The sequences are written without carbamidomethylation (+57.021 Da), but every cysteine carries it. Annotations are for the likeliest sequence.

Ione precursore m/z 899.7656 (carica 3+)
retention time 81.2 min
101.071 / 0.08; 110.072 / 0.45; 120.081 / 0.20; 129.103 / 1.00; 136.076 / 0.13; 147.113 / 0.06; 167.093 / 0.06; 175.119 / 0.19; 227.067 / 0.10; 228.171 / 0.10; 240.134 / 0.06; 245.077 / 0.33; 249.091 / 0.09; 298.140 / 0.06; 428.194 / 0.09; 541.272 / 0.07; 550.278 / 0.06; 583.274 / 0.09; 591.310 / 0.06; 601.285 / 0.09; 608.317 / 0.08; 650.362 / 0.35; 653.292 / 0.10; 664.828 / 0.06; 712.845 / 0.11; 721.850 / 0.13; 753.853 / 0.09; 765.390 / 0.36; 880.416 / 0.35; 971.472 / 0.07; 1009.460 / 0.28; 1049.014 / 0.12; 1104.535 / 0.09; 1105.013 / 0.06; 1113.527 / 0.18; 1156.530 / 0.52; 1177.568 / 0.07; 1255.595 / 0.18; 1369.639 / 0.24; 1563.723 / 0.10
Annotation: 175.119 is y1; 650.362 is y5; 765.390 is y6; 880.416 is y7; 1009.460 is y8; 1156.530 is y9; 1255.595 is y10; 1369.639 is y11; 753.853 is y12^2; 1563.723 is y13; 1049.014 is y18^2; 1113.527 is y19^2; 1177.568 is y20^2; 245.077 is b2; 601.285 is b5; 664.828 is b12^2; 721.850 is b13^2; 1105.013 is y19-NH3^2; 227.067 is b2-H2O; 583.274 is b5-H2O; 712.845 is b13-H2O^2; 228.171 is VK internal; 101.071 is immonium Q; 110.072 is immonium H; 120.081 is immonium F
Plausible peptides: {"EDVKESFVSLGHNVFEN[Deamidated]DSFLQR": 0.99}
Modified residues: deamidation on N17
Molecular formula: C119H177N31O41
Calculated monoisotopic mass: 2696.2718 Da
Precursor error: +1.2 ppm
Matched intensity: 70%
Bonds covered: 14 of 22
Observed mass: 2696.275 Da
Residues the ladder does not order: E1-D2, S6-L10, S19-Q22

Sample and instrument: Sample: Homo sapiens. Enzymatic digestion was performed using trypsin. Fragment ions were generated by HCD.